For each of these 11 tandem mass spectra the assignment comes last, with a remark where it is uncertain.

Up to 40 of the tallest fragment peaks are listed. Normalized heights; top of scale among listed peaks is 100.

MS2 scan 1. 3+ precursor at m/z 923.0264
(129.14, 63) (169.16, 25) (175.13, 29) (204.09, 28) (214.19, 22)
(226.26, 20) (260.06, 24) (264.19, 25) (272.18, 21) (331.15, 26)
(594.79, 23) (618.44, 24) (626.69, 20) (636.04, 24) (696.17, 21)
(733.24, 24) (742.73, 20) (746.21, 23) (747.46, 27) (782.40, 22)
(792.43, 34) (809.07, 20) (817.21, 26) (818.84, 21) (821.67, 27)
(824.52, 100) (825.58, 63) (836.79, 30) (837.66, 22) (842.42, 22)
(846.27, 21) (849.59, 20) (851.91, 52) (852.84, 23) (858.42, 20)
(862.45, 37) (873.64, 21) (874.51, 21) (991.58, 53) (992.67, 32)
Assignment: unassigned
Neutral mass: 2766.057 Da

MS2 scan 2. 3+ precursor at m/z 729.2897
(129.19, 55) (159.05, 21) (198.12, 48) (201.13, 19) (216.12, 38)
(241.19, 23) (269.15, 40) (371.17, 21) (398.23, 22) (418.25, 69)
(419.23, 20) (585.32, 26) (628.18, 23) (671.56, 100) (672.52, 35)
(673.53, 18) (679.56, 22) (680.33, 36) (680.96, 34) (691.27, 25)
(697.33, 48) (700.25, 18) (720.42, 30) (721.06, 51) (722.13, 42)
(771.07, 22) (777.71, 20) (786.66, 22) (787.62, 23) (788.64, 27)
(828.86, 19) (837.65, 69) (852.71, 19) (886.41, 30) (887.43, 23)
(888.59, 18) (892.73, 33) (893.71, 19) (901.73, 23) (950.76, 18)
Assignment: no reliable match
Neutral mass: 2184.847 Da

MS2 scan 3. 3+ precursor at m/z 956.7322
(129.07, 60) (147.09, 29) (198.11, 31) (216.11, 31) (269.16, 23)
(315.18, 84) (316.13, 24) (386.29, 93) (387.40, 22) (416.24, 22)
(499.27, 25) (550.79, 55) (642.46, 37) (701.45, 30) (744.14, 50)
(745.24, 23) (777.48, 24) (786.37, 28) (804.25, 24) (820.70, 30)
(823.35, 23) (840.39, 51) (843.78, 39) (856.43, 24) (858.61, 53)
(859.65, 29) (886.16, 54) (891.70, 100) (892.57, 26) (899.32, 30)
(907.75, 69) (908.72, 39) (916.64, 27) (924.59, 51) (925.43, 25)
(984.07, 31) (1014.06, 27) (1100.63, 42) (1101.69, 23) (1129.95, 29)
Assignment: no confident match
Neutral mass: 2867.175 Da

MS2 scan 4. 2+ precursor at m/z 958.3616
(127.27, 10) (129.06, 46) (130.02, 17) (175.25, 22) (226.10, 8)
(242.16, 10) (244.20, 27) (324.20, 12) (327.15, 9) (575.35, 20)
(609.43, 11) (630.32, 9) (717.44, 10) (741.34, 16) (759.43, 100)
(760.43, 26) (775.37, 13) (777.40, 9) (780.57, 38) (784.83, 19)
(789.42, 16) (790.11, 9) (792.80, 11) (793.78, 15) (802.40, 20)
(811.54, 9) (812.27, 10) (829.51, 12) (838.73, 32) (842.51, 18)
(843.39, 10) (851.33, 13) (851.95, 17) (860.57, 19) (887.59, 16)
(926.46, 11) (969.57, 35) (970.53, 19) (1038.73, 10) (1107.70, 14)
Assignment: unassigned
Neutral mass: 1914.709 Da

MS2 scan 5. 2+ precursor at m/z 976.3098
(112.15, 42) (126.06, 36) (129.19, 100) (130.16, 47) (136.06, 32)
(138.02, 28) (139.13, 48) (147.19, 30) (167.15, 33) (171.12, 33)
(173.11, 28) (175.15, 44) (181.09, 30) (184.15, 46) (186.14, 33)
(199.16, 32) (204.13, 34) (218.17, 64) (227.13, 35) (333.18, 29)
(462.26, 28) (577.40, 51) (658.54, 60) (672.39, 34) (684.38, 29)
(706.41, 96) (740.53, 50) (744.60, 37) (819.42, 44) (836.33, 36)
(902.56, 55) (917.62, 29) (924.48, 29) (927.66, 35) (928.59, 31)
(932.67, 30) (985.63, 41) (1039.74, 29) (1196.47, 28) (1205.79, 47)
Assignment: ES(+79.97)SDS(+79.97)ANTT(+79.97)IEDEDAK
Match probability: 0.15
Lower-ranked matches: ES(+79.97)S(+79.97)DS(+79.97)ANTTIEDEDAK, probability 0.15; ESS(+79.97)DS(+79.97)ANTT(+79.97)IEDEDAK, probability 0.15; ES(+79.97)S(+79.97)DSANTT(+79.97)IEDEDAK, probability 0.10
Neutral mass: 1950.605 Da
Fragment assignments under the best match:
129.19  y(1)-H2O
706.41  y(6)
218.17  y(2)
902.56  y(8)-H3PO4
577.40  y(5)
819.42  y(7)
927.66  precursor-H3PO4++
199.16  b(2)-H3PO4
147.19  y(1)
333.18  y(3)
462.26  y(4)

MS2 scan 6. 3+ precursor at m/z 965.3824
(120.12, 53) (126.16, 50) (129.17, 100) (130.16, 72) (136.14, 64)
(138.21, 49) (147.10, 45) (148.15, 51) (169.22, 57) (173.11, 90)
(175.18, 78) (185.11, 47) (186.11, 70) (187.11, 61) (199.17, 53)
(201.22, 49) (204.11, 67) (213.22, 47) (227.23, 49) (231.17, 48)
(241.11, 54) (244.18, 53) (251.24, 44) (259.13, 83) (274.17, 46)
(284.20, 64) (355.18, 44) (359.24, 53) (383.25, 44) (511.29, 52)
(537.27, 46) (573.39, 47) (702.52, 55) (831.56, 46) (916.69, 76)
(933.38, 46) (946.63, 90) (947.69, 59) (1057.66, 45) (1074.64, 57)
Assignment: none found
Neutral mass: 2893.125 Da

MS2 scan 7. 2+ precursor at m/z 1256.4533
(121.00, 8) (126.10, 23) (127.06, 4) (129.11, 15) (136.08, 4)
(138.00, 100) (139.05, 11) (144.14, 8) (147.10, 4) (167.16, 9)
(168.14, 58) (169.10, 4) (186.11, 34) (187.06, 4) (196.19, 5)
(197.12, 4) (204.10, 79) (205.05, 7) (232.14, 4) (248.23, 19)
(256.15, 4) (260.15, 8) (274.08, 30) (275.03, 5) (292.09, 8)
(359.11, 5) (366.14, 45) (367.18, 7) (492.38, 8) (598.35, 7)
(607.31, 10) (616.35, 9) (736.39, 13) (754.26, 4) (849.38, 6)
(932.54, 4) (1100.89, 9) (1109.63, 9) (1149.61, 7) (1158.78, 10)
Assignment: unidentified
Neutral mass: 2510.892 Da

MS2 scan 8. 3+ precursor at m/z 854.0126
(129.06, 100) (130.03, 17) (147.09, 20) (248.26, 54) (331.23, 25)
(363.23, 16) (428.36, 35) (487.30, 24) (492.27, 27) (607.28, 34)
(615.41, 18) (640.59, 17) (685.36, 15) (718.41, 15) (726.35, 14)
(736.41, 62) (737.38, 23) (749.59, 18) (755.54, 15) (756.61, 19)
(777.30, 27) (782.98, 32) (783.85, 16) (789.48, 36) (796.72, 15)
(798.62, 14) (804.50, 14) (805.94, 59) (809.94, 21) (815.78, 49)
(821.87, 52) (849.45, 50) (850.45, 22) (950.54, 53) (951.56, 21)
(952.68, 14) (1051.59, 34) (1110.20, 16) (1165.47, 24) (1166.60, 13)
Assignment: KSDGVKES(+79.97)SES(+79.97)TNTTIEDEDTK
Match probability: 0.25
Lower-ranked matches: KSDGVKES(+79.97)S(+79.97)ESTNTTIEDEDTK, probability 0.25; KSDGVKESS(+79.97)ES(+79.97)TNTTIEDEDTK, probability 0.20; KSDGVKES(+79.97)SEST(+79.97)NTTIEDEDTK, probability 0.10
Neutral mass: 2559.016 Da
Fragment assignments under the best match:
129.06  y(1)-H2O
736.41  y(6)
805.94  b(14)++
248.26  y(2)
950.54  y(8)
849.45  y(7)
1051.59  y(9)
607.28  y(5)
492.27  y(4)
331.23  b(3)
487.30  b(5)
1165.47  y(10)
737.38  y(6) iso1
850.45  y(7) iso1
951.56  y(8) iso1
147.09  y(1)
615.41  b(6)
363.23  y(3)
755.54  b(13)++
718.41  y(6)-H2O
726.35  b(7)-H2O
1166.60  y(10) iso1

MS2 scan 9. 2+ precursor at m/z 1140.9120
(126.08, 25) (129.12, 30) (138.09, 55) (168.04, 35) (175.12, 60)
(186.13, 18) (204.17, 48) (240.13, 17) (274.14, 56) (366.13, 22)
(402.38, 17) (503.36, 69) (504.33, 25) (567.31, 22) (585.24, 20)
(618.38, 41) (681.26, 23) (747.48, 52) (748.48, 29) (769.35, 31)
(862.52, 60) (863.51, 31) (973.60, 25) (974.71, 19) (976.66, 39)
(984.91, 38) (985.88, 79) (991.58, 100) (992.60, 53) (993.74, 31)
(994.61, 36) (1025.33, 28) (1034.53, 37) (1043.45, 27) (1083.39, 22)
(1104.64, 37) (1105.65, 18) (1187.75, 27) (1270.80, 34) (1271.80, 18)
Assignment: ES(+79.97)S(+79.97)ESTNTT(+79.97)IEDEDTKVR
Match probability: 0.25
Lower-ranked matches: ES(+79.97)S(+79.97)ES(+79.97)TNTTIEDEDTKVR, probability 0.10; ES(+79.97)S(+79.97)EST(+79.97)NTTIEDEDTKVR, probability 0.10; ES(+79.97)S(+79.97)ESTNT(+79.97)TIEDEDTKVR, probability 0.05
Neutral mass: 2279.809 Da
Fragment assignments under the best match:
991.58  y(8)
503.36  y(4)
175.12  y(1)
862.52  y(7)
274.14  y(2)
992.60  y(8) iso1
747.48  y(6)
618.38  y(5)
1104.64  y(9)
863.51  y(7) iso1
748.48  y(6) iso1
1187.75  y(10)-H3PO4
973.60  y(8)-H2O
504.33  y(4) iso1
366.13  b(3)-H3PO4
974.71  y(8)-H2O iso1
1105.65  y(9) iso1
402.38  y(3)

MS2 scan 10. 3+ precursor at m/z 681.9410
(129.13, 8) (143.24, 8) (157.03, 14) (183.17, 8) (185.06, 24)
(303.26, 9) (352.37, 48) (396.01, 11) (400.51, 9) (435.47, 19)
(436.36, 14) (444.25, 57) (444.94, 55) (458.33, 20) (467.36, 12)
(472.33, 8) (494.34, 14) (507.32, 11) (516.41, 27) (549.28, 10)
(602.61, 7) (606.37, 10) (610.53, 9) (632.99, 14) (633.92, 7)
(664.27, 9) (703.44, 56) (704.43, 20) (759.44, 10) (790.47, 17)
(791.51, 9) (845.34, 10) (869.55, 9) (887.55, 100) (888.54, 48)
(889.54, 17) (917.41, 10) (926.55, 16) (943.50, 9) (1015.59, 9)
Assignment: TS(+79.97)S(+79.97)KESS(+79.97)PIPSPTSDRK
Match probability: 0.25
Lower-ranked matches: T(+79.97)S(+79.97)SKESS(+79.97)PIPSPTSDRK, probability 0.20; T(+79.97)SS(+79.97)KESS(+79.97)PIPSPTSDRK, probability 0.20; TS(+79.97)SKES(+79.97)S(+79.97)PIPSPTSDRK, probability 0.10
Neutral mass: 2042.801 Da
Fragment assignments under the best match:
887.55  y(8)
444.25  y(8)++
703.44  y(6)
352.37  y(6)++
704.43  y(6) iso1
435.47  y(8)-H2O++
790.47  y(7)
632.99  y(11)++
494.34  y(13)+++
396.01  y(7)++
606.37  y(5)
549.28  y(10)++
791.51  y(7) iso1
303.26  y(2)
869.55  y(8)-H2O
129.13  y(1)-H2O
143.24  y(2)-H2O++

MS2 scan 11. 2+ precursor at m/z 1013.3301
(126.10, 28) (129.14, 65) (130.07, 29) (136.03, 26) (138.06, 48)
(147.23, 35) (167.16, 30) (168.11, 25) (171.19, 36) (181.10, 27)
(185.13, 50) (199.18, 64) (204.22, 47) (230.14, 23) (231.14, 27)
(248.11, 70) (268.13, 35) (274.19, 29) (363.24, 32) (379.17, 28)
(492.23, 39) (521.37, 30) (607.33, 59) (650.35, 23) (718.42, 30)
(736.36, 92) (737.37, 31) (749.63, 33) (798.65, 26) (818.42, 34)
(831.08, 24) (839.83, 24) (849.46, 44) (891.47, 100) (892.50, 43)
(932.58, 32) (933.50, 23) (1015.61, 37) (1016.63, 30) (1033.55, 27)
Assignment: ES(+79.97)S(+79.97)ES(+79.97)TNTTIEDEDTK
Match probability: 0.10
Lower-ranked matches: ES(+79.97)SES(+79.97)TNT(+79.97)TIEDEDTK, probability 0.10; ES(+79.97)SES(+79.97)TNTT(+79.97)IEDEDTK, probability 0.10; ES(+79.97)SES(+79.97)T(+79.97)NTTIEDEDTK, probability 0.10
Neutral mass: 2024.646 Da
Fragment assignments under the best match:
736.36  y(6)
248.11  y(2)
129.14  y(1)-H2O
199.18  b(2)-H3PO4
607.33  y(5)
849.46  y(7)
492.23  y(4)
147.23  y(1)
363.24  y(3)
737.37  y(6) iso1
1033.55  y(9)-H2O
231.14  y(2)-NH3
230.14  y(2)-H2O

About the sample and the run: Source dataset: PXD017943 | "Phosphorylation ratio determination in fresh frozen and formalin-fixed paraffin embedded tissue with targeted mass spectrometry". Source species: Homo sapiens. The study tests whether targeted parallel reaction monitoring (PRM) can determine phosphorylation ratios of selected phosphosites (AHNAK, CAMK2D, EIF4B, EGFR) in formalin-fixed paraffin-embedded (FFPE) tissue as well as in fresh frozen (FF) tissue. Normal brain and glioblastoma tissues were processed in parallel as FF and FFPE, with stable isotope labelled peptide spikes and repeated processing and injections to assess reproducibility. Run on Orbitrap Fusion Lumos. Fragments were measured at unit resolution, so match them within 0.5 m/z.